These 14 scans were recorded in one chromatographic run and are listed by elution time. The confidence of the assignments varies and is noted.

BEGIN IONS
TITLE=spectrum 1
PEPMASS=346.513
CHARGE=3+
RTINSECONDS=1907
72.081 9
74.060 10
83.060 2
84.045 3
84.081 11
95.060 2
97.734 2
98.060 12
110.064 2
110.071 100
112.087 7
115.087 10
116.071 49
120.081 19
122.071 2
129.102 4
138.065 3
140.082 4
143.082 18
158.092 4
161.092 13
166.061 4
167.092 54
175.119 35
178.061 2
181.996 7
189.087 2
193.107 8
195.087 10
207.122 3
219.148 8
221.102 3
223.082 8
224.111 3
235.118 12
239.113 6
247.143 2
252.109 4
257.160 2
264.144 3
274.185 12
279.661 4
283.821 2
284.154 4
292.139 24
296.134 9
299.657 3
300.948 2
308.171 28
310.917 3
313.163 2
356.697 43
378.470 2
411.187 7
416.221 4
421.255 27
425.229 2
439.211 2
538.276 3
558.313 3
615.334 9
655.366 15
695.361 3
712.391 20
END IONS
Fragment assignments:
Imm-V	72.081
Imm-T	74.060
Imm-H	110.071
Imm-R-NH3	112.087
Imm-F	120.081
y1-NH3	158.092
a2	161.092
y1	175.119
b2	189.087
HP-CO internal	207.122
FV-CO internal	219.148
TH-H2O internal	221.102
HP internal	235.118
TH internal	239.113
FV internal	247.143
y2-NH3	257.160
PH[Carbamidomethyl]-CO internal	264.144
y2	274.185
y6^3	283.821
PH[Carbamidomethyl] internal	292.139
y4-NH3^2	299.657
y4^2	308.171
y5^2	356.697
y3	421.255
y6^2	425.229
PH[Carbamidomethyl]F internal	439.211
PH[Carbamidomethyl]FV internal	538.276
y4	615.334
y5-NH3	695.361
y5	712.391
Interpretation: STHPH[Carbamidomethyl]FVR, likely, 75%

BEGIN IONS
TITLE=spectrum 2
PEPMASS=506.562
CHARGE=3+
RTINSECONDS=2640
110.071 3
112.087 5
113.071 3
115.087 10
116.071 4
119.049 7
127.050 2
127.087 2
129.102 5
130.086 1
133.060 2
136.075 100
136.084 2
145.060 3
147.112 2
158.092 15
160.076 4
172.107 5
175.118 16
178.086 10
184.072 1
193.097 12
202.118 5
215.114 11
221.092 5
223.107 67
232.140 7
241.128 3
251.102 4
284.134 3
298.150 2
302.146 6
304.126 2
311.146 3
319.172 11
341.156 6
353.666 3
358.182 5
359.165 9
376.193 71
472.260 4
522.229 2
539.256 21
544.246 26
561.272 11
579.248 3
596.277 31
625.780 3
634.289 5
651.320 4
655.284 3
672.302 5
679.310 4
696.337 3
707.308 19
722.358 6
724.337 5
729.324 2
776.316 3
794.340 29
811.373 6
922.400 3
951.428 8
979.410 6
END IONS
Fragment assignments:
Imm-R-NH3	112.087
GS-H2O internal	127.050
Imm-Y	136.075
GS internal	145.060
y1-NH3	158.092
y1	175.118
GY-CO internal	193.097
y2-NH3	215.114
GY internal	221.092
a2	223.107
y2	232.140
b2	251.102
y3-NH3	302.146
y3	319.172
y7-H2O^2	353.666
y4-H2O	358.182
y4-NH3	359.165
y4	376.193
y5-NH3	522.229
y5	539.256
y6-NH3	579.248
y6	596.277
y13-NH3^2	625.780
y13^2	634.289
a7	651.320
b7	679.310
y7-NH3	707.308
y7	724.337
b8	794.340
b9	922.400
Interpretation: SYSR[Methyl]GGGDQGYGSGR, likely, 80%

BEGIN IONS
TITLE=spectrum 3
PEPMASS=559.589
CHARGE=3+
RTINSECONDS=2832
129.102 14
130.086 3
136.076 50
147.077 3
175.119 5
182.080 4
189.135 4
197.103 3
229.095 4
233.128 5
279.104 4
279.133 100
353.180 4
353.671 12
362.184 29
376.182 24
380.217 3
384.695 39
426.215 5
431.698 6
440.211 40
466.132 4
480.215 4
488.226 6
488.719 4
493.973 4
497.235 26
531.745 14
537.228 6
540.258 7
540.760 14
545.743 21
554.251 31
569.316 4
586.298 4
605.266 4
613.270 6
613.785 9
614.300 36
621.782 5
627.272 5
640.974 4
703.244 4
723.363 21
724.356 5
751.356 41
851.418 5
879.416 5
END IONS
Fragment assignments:
Imm-Y	136.076
y1	182.080
NN internal	229.095
y2	279.133
b8^2	376.182
b9-NH3^2	431.698
b9^2	440.211
b10-H2O^2	488.226
b10-NH3^2	488.719
b10^2	497.235
b11-NH3^2	545.743
b11^2	554.251
b7	614.300
b12-NH3^2	627.272
a8	723.363
b8	751.356
a9	851.418
b9	879.416
Interpretation: ASR[Methyl]GGGNHQNNYQPY, likely, 80%

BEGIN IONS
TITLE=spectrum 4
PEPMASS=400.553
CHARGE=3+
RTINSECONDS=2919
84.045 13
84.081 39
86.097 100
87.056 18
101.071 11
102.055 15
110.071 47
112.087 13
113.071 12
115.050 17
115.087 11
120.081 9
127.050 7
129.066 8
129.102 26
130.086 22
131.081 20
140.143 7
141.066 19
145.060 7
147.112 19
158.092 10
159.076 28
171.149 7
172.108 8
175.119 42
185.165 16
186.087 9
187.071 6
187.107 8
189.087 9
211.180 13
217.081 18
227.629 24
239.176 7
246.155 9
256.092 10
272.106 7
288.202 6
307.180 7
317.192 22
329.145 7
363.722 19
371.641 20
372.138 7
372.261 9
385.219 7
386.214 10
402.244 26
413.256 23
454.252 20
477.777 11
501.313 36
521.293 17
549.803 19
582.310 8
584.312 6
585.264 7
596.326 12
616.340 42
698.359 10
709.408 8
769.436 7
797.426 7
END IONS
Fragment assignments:
Imm-E-H2O	84.045
Imm-L/I	86.097
Imm-E	102.055
Imm-R-NH3	112.087
a2	131.081
b2-H2O	141.066
y1-NH3	158.092
b2	159.076
y1	175.119
y6^2	307.180
y7^2	363.722
y4	386.214
y8^2	413.256
y9^2	477.777
y10^2	521.293
y11^2	549.803
y6-NH3	596.326
y7-NH3	709.408
Interpretation: TGSEVIGR[Methyl]GGPR, very likely, 85%
Theoretical neutral mass: 1198.6418 Da
Species: Mus musculus

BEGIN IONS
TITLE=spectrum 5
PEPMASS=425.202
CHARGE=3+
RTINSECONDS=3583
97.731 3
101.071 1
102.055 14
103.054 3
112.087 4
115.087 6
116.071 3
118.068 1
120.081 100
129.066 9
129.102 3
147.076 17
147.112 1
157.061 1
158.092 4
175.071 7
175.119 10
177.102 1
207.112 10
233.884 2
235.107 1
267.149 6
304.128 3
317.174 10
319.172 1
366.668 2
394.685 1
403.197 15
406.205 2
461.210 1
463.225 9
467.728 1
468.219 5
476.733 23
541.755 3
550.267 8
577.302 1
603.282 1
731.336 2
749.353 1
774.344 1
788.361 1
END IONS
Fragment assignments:
Imm-R-NH3	112.087
Imm-F	120.081
a2	147.076
b2-H2O	157.061
y1-NH3	158.092
b2	175.071
y1	175.119
SF-CO internal	207.112
SF internal	235.107
b3-H2O	304.128
y6^2	317.174
y3	319.172
y8-NH3^2	394.685
y8^2	403.197
y4	406.205
y5	463.225
y9-H2O^2	467.728
y9-NH3^2	468.219
y9^2	476.733
y10-NH3^2	541.755
y10^2	550.267
y7-NH3	731.336
y8-NH3	788.361
Interpretation: SSFFGDR[Methyl]GSGSR, very likely, 90%
Theoretical neutral mass: 1272.5847 Da
Species: Mus musculus

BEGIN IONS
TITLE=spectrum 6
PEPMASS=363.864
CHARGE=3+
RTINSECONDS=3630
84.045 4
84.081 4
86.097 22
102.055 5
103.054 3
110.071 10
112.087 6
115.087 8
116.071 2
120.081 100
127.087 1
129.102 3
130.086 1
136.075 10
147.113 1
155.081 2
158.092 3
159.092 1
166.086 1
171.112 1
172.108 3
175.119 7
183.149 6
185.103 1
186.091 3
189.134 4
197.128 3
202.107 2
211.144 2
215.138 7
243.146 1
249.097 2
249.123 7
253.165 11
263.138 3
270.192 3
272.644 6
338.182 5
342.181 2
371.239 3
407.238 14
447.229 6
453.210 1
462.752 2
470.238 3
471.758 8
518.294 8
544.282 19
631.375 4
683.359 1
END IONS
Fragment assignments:
Imm-E-H2O	84.045
Imm-L/I	86.097
Imm-E	102.055
Imm-R-NH3	112.087
Imm-F	120.081
PG-CO internal	127.087
PG internal	155.081
y1-NH3	172.108
y1	189.134
a2	249.123
LR internal	270.192
y6^2	272.644
b6-NH3^2	342.181
y8^2	407.238
y5	447.229
y9-H2O^2	462.752
y9^2	471.758
y6	544.282
Interpretation: FELRPGSGGR[Methyl], very likely, 85%
Theoretical neutral mass: 1088.5727 Da
Species: Mus musculus

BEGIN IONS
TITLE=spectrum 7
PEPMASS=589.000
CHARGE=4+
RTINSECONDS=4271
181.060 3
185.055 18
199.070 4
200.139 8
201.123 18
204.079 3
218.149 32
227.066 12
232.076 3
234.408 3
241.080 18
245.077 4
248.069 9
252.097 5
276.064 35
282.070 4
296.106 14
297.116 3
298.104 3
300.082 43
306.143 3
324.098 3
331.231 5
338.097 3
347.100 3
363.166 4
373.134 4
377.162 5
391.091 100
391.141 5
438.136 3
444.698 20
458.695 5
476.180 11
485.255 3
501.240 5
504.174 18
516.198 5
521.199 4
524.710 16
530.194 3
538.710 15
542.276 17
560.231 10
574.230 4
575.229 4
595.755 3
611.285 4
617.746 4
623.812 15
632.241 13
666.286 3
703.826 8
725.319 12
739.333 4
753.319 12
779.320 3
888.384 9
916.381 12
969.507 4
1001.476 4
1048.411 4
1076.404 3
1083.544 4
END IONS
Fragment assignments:
y2-H2O	200.139
y2-NH3	201.123
AC[Carbamidomethyl]-CO internal	204.079
y2	218.149
ED-H2O internal	227.066
AC[Carbamidomethyl] internal	232.076
ED internal	245.077
a2	248.069
b2	276.064
C[Carbamidomethyl]Y-CO internal	296.106
C[Carbamidomethyl]Y internal	324.098
y3	331.231
DAC[Carbamidomethyl] internal	347.100
QED internal	373.134
b3	391.091
a4	476.180
y9^2	485.255
b4	504.174
y10^2	542.276
y11^2	623.812
b5	632.241
y12^2	703.826
y13^2	739.333
y9	969.507
y10	1083.544
Interpretation: DC[Carbamidomethyl]DLQEDAC[Carbamidomethyl]YNC[Carbamidomethyl]GR[Methyl]GGHIAK, very likely, 85%
Theoretical neutral mass: 2351.9681 Da

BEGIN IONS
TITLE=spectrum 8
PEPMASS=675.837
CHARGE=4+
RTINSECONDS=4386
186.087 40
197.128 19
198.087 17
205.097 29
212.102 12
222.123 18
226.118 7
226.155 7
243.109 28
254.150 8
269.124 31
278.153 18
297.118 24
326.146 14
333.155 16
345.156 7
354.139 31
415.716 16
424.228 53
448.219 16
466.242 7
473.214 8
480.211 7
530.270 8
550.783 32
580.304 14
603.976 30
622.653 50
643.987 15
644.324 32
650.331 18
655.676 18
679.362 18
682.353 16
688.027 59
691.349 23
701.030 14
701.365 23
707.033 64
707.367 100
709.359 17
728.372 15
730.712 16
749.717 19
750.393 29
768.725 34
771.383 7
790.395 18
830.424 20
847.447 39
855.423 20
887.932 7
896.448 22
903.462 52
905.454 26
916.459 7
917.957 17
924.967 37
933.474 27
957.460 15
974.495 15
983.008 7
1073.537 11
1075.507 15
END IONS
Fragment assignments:
GGA internal	186.087
b2	205.097
GPG internal	212.102
AGP internal	226.118
GQG internal	243.109
GPV internal	254.150
b3	333.155
y8-NH3^2	415.716
y8^2	424.228
y9-NH3^2	466.242
y12^2	580.304
y20^3	643.987
y20^3 13C	644.324
y6	679.362
y22^3	709.359
y23^3	728.372
y7	750.393
b9	771.383
y8-NH3	830.424
y8	847.447
Interpretation: FGQGGAGPVGGQGPR[Methyl]GM[Oxidation]GPGTPAGYGR[Methyl]GR, long shot, 25%

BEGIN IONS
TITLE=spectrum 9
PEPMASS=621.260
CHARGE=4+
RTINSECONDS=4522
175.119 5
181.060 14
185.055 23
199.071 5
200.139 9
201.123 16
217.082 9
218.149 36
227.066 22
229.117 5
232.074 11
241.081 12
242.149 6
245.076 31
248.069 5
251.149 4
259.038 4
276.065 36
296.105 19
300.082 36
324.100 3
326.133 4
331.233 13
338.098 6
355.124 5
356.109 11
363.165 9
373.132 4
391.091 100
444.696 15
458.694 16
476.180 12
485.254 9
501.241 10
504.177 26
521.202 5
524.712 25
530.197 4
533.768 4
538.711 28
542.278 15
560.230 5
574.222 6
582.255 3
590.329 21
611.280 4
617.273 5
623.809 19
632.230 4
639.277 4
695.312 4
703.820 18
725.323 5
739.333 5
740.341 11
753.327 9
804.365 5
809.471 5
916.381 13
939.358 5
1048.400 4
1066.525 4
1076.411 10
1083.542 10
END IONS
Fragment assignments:
y2-H2O	200.139
y2-NH3	201.123
ED-CO internal	217.082
y2	218.149
ED-H2O internal	227.066
DL internal	229.117
AC[Carbamidomethyl] internal	232.074
LQ internal	242.149
ED internal	245.076
a2	248.069
HI internal	251.149
b2	276.065
C[Carbamidomethyl]Y-CO internal	296.105
C[Carbamidomethyl]Y internal	324.100
y3	331.233
QED-H2O internal	355.124
QED internal	373.132
b3	391.091
a4	476.180
y9^2	485.254
b4	504.177
y10-NH3^2	533.768
y10^2	542.278
y11^2	623.809
b5	632.230
y12-NH3^2	695.312
y12^2	703.820
y13^2	739.333
y8	809.471
y10-NH3	1066.525
b18^2	1076.411
y10	1083.542
Interpretation: DC[Carbamidomethyl]DLQEDEAC[Carbamidomethyl]YNC[Carbamidomethyl]GR[Methyl]GGHIAK, very likely, 85%
Theoretical neutral mass: 2481.0107 Da
Species: Mus musculus

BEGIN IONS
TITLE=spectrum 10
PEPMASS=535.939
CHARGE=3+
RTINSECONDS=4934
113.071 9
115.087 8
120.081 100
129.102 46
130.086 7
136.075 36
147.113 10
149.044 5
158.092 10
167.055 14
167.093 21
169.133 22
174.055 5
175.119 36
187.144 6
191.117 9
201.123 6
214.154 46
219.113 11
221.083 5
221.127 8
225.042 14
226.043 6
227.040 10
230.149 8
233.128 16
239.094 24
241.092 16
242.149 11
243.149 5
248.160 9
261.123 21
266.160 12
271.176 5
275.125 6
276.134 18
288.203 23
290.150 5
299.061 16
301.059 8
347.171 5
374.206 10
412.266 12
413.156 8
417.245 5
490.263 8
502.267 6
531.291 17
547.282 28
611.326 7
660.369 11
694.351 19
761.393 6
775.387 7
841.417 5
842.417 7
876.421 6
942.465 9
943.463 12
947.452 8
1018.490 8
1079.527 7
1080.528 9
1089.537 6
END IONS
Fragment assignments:
Imm-F	120.081
y1-H2O	129.102
y1-NH3	130.086
y1	147.113
a2	214.154
b2	242.149
a3	271.176
GAF internal	276.134
AFA internal	290.150
GAFA internal	347.171
y3	412.266
y6	761.393
y7	876.421
y8	947.452
y9	1018.490
b11	1079.527
b11 13C	1080.528
y10	1089.537
Interpretation: [Carbamidomethyl]-AIGAFAAADSFDHKK, likely, 65%

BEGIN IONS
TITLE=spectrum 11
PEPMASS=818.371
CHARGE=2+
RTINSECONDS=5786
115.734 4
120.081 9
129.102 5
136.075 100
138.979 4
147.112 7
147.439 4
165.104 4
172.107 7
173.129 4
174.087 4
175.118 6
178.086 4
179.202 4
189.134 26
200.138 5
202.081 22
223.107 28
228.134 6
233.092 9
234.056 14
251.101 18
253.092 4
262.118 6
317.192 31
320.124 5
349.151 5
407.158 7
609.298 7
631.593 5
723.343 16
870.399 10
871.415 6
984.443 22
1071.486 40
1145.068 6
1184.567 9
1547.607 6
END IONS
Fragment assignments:
Imm-F	120.081
Imm-Y	136.075
y1-NH3	172.107
SN-CO internal	174.087
y1	189.134
NL-CO internal	200.138
SN internal	202.081
a2	223.107
NL internal	228.134
b2-H2O	233.092
b2	251.101
NF internal	262.118
y2	317.192
b3-H2O	320.124
SNF internal	349.151
NYE internal	407.158
y4	609.298
y5	723.343
y6	870.399
y7	984.443
y8	1071.486
y9	1184.567
Interpretation: YSSNLSNFNYEQR[Methyl], very likely, 85%
Theoretical neutral mass: 1634.7325 Da
Species: Mus musculus

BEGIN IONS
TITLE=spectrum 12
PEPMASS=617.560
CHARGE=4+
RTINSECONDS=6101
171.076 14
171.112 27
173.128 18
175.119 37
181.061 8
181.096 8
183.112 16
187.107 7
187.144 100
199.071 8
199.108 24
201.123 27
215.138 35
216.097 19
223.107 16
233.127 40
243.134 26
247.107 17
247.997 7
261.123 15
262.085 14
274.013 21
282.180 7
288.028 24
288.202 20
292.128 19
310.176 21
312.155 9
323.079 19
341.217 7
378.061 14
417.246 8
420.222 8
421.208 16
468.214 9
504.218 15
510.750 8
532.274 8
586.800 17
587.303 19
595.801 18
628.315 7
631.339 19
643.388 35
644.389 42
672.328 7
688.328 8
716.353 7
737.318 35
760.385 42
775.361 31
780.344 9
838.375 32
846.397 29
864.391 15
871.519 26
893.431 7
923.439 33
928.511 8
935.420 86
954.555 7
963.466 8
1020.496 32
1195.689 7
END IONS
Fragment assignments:
b2-H2O	199.071
y2	310.176
b3-H2O	312.155
y3-H2O	420.222
y3-NH3	421.208
b10-H2O^2	586.800
b10-H2O^2 13C	587.303
b10^2	595.801
y5	688.328
y6	775.361
y7	846.397
b8	963.466
Interpretation: ESLIM[Oxidation]HHVLNTSQLASSYQYK isolated at M+2, very likely, 90%
Theoretical neutral mass: 2464.2057 Da

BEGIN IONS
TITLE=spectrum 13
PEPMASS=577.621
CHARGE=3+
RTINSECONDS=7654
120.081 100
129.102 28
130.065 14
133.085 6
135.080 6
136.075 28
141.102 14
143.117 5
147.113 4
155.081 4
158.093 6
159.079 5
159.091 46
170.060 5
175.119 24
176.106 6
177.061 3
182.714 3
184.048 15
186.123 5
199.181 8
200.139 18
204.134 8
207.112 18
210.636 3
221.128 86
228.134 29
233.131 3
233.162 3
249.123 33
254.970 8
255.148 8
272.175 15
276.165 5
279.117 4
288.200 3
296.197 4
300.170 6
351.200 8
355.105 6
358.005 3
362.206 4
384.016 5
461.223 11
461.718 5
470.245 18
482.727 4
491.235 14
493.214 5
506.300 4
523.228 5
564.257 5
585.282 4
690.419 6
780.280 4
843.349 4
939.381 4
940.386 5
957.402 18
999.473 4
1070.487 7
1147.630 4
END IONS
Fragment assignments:
Imm-F	120.081
y1-NH3	158.093
Imm-W	159.091
y1	175.119
IN-CO internal	200.139
a2	221.128
IN internal	228.134
b2	249.123
IW-CO internal	272.175
y2	276.165
IW internal	300.170
b3	362.206
y3	470.245
y4	585.282
y6	843.349
y7-H2O	939.381
y7-NH3	940.386
y7	957.402
y8	1070.487
Interpretation: TFLIWINEEDH[Carbamidomethyl]TR, likely, 75%

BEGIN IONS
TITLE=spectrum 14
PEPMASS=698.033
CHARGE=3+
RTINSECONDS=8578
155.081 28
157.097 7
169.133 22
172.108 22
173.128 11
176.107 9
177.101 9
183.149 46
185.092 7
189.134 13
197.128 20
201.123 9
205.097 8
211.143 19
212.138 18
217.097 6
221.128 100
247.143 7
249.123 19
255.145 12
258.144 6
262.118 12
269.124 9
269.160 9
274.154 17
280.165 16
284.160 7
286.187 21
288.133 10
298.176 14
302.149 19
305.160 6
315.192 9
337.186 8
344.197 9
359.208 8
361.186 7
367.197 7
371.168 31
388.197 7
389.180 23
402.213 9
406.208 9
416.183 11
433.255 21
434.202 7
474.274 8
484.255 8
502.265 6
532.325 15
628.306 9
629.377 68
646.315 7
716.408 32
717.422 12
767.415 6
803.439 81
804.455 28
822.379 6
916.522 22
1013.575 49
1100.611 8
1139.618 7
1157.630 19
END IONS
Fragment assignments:
PG internal	155.081
SP-CO internal	157.097
PV-CO internal	169.133
y1-NH3	172.108
SL-CO internal	173.128
FG-CO internal	177.101
PL-CO internal	183.149
SP internal	185.092
y1	189.134
PV internal	197.128
SL internal	201.123
FG internal	205.097
PL internal	211.143
a2	221.128
VF internal	247.143
b2	249.123
SLG internal	258.144
FGG internal	262.118
y2-NH3	269.160
SPL-H2O internal	280.165
SPV internal	284.160
y2	286.187
b3-H2O	288.133
SPL internal	298.176
PGF internal	302.149
y5^2	315.192
PVF internal	344.197
PGFS internal	389.180
a5	406.208
y3	433.255
b5	434.202
PGFSL internal	502.265
y4	532.325
y5	629.377
y6	716.408
y7	803.439
b9	822.379
y8	916.522
y9	1013.575
y10	1100.611
y11-H2O	1139.618
y11	1157.630
Interpretation: TFGGAPGFSLGSPLSSPVFPR[Methyl], very likely, 90%
Theoretical neutral mass: 2091.0789 Da
Species: Mus musculus

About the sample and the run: Sample origin: Mus musculus. Experimental condition: material: quadriceps muscle; genotype: CARM1 muscle knockout; extract: monomethyl arginine immunoaffinity enrichment. Proteolysis was carried out with trypsin. Fragment spectra were generated by HCD and measured on Q Exactive HF.